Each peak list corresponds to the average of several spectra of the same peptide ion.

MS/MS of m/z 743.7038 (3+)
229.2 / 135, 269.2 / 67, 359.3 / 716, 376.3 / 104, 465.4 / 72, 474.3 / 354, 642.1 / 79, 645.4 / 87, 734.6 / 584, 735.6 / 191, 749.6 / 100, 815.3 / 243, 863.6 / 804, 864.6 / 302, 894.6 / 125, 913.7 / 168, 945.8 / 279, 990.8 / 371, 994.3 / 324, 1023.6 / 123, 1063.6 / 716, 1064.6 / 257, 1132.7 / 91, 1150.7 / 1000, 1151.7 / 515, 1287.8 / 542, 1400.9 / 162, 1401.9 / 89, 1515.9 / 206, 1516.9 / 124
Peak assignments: {"y3": 359.3, "y4": 474.3, "y6": 734.6, "y7": 863.6, "y9": 1063.6, "y10": 1150.7, "y11": 1287.8, "y12": 1400.9, "y13": 1515.9, "y14^2": 815.3, "y16^2": 945.8, "y17^2": 994.3, "y10-H2O": 1132.7, "y13-H2O^2": 749.6, "y6+i": 735.6, "y7+i": 864.6, "y9+i": 1064.6, "y10+i": 1151.7, "y12+i": 1401.9, "y13+i": 1516.9}
Call: NAGPNM[+15.9949]IDIHSTVEFLDALR
Reliability: 0.99
Modified residues: oxidation on M6
Chemical formula: C96H153N27O32S
Monoisotopic mass: 2228.0896 Da
Explained intensity: 85%

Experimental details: Source organism: Zea mays. Precursor fragmentation: HCD. The fragment scans are low resolution (about ±0.5 m/z).